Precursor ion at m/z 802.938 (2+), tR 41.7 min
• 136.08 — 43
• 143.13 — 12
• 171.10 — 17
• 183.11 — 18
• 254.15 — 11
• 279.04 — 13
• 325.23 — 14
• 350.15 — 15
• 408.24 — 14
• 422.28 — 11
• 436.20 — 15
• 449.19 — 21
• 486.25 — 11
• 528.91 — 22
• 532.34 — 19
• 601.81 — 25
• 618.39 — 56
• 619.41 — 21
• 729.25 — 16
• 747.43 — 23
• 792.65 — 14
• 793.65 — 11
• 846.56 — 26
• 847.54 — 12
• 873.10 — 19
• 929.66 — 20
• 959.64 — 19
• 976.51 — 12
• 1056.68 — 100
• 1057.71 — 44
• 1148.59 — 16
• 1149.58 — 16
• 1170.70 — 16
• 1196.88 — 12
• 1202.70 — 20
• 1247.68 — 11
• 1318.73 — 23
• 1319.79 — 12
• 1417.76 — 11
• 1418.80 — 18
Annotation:
* 422.28 = y3 +QFK
* 618.39 = y5 +PV
* 747.43 = y6 +E
* 846.56 = y7 +V
* 959.64 = y8 +I
* 1056.68 = y9 +P
* 528.91 = y9(2+)
* 1170.70 = y10 +N
* 171.10 = b2 +IG
* 1417.76 = y12-17
* 254.15 = b3-18
* 532.34 = b5-17
* 143.13 = a2
* 136.08 = imm(Y)
* 619.41 = y5 M+1
* 847.54 = y7 M+1
* 1057.71 = y9 M+1
Putative peptide: IGTYNPIVEPVQFK (99%)
Modifications: none
Chemical formula: C76H117N17O21
Calculated mass: 1603.8610 Da
Explained intensity: 56%
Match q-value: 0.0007
Protein match: Small ribosomal subunit protein bS16 (rpsP, B8I7T2)
Observed mass: 1603.861 Da

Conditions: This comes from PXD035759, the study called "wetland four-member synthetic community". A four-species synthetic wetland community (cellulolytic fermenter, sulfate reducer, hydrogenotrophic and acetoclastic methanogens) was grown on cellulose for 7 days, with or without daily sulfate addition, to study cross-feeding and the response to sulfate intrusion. Sample conditions: organism: Ruminiclostridium cellulolyticum + Desulfovibrio vulgaris + Methanospirillum hungatei + Methanosaeta concilii; strain: H10 + Hildenborough + JF-1 + GP6; material: cells (quad-culture cell pellet); medium: modified VM medium with 10 g/L cellulose. Digestion was done with trypsin. Instrument: LTQ Orbitrap Elite, HCD. The fragment scans are low resolution (about ±0.5 m/z).